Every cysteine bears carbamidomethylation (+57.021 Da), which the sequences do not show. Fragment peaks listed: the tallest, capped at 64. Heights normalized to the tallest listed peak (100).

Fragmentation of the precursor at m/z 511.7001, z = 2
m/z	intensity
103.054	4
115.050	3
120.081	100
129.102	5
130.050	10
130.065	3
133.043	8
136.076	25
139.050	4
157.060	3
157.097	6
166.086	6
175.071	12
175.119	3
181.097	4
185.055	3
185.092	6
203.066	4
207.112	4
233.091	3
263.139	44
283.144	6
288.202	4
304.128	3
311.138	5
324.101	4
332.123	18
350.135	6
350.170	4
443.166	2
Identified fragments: 166.086 -> y1 +F, 263.139 -> y2 +P, 350.170 -> y3 +S, 203.066 -> b2 +DS, 350.135 -> b3 +F, 185.055 -> b2-18, 332.123 -> b3-18, 175.071 -> a2, 157.097 -> internal-SP-28, 185.092 -> internal-SP, 283.144 -> internal-FY-28, 311.138 -> internal-FY, 324.101 -> internal-YC, 120.081 -> Imm-F, 133.043 -> Imm-C(cam), 136.076 -> Imm-Y
First choice: DSFYCSPF - high, 98%
Modifications: only the fixed ones | Precursor error: +0.5 ppm | Bonds covered: 5 of 7 | Measured neutral mass: 1021.386 Da | Order taken from the database: D1-S2, Y4-C5

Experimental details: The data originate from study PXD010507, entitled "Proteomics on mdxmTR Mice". Source species: Mus musculus. Conditions of this sample: strain: mdxmTR; material: skeletal muscle. Digestion of the proteins employed trypsin. The experiment used Q Exactive as its mass spectrometer.